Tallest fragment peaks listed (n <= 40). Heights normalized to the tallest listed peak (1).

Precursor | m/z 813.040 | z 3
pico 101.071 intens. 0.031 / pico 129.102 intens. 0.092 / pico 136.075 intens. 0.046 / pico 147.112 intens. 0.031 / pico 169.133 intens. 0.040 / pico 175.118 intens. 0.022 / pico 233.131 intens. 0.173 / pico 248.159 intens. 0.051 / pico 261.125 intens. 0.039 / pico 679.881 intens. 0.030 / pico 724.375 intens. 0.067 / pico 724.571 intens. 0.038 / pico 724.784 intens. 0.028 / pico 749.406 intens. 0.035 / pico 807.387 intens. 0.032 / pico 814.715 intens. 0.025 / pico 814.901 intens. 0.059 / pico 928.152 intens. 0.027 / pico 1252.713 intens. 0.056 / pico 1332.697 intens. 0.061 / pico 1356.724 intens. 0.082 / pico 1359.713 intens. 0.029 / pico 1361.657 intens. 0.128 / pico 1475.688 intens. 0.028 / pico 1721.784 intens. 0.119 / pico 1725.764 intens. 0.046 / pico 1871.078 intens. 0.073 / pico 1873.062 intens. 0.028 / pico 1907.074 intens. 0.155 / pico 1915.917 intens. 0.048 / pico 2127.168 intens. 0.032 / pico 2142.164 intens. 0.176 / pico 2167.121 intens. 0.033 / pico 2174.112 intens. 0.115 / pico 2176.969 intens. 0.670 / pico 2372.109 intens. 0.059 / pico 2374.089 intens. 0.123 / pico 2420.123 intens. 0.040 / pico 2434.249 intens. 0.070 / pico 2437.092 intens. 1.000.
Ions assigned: none made
Interpretation: unknown
Neutral mass: 2436.098 Da

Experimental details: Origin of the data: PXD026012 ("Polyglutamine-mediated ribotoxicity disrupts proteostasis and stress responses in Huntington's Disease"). Species listed for the study: Homo sapiens and Mus musculus. Recorded for this sample: method: HCD, Orbitrap MS/MS peak list (MaxQuant). Proteolysis was carried out with trypsin. Multiply charged fragments may be listed at their singly charged m/z, since the data were charge-deconvoluted.